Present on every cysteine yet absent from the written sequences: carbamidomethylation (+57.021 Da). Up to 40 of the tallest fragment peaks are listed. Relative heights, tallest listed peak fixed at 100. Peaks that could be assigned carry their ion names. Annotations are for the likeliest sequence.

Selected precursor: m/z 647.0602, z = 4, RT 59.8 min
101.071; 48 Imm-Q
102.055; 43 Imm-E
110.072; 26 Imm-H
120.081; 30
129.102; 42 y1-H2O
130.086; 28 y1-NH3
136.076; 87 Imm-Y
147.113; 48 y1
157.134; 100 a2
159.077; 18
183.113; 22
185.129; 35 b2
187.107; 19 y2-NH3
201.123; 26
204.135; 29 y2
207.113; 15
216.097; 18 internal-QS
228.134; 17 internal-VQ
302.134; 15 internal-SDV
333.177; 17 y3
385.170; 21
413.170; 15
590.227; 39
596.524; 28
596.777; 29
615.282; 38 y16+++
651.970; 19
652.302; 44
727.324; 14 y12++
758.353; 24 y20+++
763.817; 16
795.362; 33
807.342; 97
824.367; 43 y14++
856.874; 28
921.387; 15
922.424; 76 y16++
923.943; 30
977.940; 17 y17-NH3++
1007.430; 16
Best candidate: ALQSDVQPVGHDYVEEVRN(deam)DEGK
Estimated probability: 90%
Modifications: deamidation on N19; Calculated monoisotopic mass: 2584.2041 Da; Matched intensity: 59%; From protein: Zinc finger RNA-binding protein (ZFR, Q96KR1); Location: 556-578; Species: Homo sapiens

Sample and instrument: The analysed material came from Homo sapiens. Sample details: method: Q Exactive, LC-MS/MS. Fragmentation type: HCD.